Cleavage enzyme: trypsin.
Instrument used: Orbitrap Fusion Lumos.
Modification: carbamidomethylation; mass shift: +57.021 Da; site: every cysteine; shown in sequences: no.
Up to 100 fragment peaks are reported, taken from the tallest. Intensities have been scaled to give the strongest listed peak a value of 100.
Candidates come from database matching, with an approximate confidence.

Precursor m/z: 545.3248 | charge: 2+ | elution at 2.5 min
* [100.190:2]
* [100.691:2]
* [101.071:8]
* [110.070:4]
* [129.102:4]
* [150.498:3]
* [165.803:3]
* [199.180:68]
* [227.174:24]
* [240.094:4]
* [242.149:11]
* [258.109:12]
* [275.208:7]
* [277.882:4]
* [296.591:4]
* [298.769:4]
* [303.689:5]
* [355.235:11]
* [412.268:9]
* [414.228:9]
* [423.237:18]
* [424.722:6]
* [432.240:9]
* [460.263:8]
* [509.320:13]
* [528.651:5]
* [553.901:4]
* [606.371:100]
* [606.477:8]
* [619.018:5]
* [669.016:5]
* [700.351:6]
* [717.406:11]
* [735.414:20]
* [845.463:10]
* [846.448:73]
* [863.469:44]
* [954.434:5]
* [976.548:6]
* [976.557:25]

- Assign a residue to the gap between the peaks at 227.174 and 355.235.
  Taking the difference yields 128.061, in agreement with glutamine (Q), residue mass 128.059.

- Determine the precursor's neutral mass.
  Subtract 1.00728 from the m/z and multiply the result by 2: 1088.635 Da.

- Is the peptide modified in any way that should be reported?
  No, none.

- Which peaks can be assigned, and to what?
  y2 275.208, y3 412.268, y4 509.320, y5 606.371, y5^2 303.689, y6 735.414, y7 863.469, y7^2 432.240, y8 976.557, b2 227.174, b3 355.235, y1-H2O 129.102, y6-H2O 717.406, y7-H2O 845.463, y7-NH3 846.448, y7-H2O^2 423.237, a2 199.180, internal-IQ 242.149, internal-QE 258.109, internal-PPHK 460.263, Imm-Q 101.071, Imm-H 110.070

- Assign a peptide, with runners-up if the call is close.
  IIQEPPHKK
Estimated probability: 0.99

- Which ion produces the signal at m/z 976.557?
  You are looking at y8 at m/z 976.557, which corresponds to the last 8 residues (IQEPPHKK), charge 1+.

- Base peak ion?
  m/z 606.371 is y5: the last 5 residues (PPHKK), charge 1+.